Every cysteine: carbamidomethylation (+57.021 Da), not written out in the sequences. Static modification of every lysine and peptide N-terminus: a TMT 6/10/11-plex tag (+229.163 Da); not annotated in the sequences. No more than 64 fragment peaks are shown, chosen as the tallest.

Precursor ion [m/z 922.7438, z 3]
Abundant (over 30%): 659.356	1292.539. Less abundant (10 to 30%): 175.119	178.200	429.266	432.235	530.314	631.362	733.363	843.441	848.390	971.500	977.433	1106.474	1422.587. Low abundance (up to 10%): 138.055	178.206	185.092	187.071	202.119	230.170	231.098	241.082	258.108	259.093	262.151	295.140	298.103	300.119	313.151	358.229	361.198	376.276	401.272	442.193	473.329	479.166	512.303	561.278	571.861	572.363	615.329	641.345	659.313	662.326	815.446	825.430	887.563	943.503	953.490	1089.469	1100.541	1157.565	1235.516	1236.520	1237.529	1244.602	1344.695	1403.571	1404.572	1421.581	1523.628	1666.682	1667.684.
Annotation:
mz,ion
175.119,y1
185.092,int. PS
187.071,int. EG
230.170,cleaved tag
231.098,int. TE
241.082,int. EE-H2O
258.108,int. QE
259.093,int. EE
295.140,int. PSQ-H2O
313.151,int. PSQ
358.229,b2
361.198,y2
401.272,a3
429.266,b3
432.235,y3
442.193,int. EPSQ
512.303,b4-H2O
530.314,b4
561.278,y4
631.362,a5
641.345,b5-H2O
659.356,b5
662.326,y5
733.363,y6
815.446,a7
825.430,b7-H2O
843.441,b7
848.390,y7
943.503,a8
953.490,b8-H2O
971.500,b8
977.433,y8
1100.541,b9
1106.474,y9
1157.565,b10
1235.516,y10
1236.520,y10 iso1
1237.529,y10 iso2
1244.602,b11
1292.539,y11
1403.571,y12-H2O
1404.572,y12-H2O iso1
1421.581,y12
1422.587,y12 iso1
1666.682,y15
1667.684,y15 iso1
Match: GAATEPSQEGSTEGEEEDATEAWR (near certain)
PTMs: only the fixed ones; Cleavages seen: 21 of 23; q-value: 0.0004; Source protein: Vacuolar fusion protein MON1 homolog A (Mon1a, Q6PDG8); Order taken from the database: G1-A2, P6-S7

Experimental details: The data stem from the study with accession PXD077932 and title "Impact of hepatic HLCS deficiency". The sample was prepared from Mus musculus. Sample conditions: run type: fraction series; material: liver; genotype: Hlcs floxed; time: 24 h fasted; tmt mix: eGFP-injected control and iCre-injected Hlcs liver knockout; fraction: 20. Protease: trypsin. MS instrument: Orbitrap Fusion Lumos | fragmentation: HCD.